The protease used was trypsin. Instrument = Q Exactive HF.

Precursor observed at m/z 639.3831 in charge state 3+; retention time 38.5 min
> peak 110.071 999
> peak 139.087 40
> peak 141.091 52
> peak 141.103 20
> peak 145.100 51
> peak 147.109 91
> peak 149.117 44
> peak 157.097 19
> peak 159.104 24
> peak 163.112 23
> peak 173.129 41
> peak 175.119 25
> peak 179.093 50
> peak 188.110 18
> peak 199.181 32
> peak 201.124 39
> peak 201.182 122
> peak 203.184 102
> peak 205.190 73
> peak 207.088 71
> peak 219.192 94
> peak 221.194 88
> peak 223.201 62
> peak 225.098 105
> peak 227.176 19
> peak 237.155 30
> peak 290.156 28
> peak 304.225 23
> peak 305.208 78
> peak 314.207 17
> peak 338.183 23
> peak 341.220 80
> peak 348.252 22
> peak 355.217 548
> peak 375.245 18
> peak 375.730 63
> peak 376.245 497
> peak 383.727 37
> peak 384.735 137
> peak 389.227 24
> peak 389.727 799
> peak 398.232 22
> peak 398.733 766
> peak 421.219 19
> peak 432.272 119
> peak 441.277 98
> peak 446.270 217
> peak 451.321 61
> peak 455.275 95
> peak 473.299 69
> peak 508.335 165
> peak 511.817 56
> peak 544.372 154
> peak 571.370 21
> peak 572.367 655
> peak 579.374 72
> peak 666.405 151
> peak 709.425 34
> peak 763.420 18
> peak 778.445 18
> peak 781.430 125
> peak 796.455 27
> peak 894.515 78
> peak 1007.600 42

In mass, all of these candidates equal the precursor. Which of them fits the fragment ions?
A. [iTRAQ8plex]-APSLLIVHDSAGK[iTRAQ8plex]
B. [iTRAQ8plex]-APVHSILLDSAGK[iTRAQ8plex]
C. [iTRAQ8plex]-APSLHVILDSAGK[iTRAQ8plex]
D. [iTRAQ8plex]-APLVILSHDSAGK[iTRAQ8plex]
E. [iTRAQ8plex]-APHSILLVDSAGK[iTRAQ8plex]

B - [iTRAQ8plex]-APVHSILLDSAGK[iTRAQ8plex]. The matched b and y ions number 7 for A, 15 for B, 11 for C, 7 for D and 7 for E.

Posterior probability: 99%
Fragment ions: 110.071 [immonium H]; 173.129 [internal-SI-CO]; 199.181 [internal-IL-CO]; 201.124 [internal-SI]; 207.088 [internal-HS-H2O]; 225.098 [internal-HS]; 227.176 [internal-IL]; 305.208 [cleaved tag]; 314.207 [internal-SIL]; 338.183 [internal-HSI]; 348.252 [a1]; 355.217 [b4²⁺]; 376.245 [b1]; 389.727 [b5-H2O²⁺]; 398.733 [b5²⁺]; 421.219 [internal-PVHS]; 446.270 [b6-H2O²⁺]; 455.275 [b6²⁺]; 473.299 [b2]; 508.335 [y2]; 511.817 [b7²⁺]; 544.372 [a3]; 572.367 [b3]; 579.374 [y3]; 666.405 [y4]; 709.425 [b4]; 763.420 [y5-H2O]; 778.445 [b5-H2O]; 781.430 [y5]; 796.455 [b5]; 894.515 [y6]; 1007.600 [y7]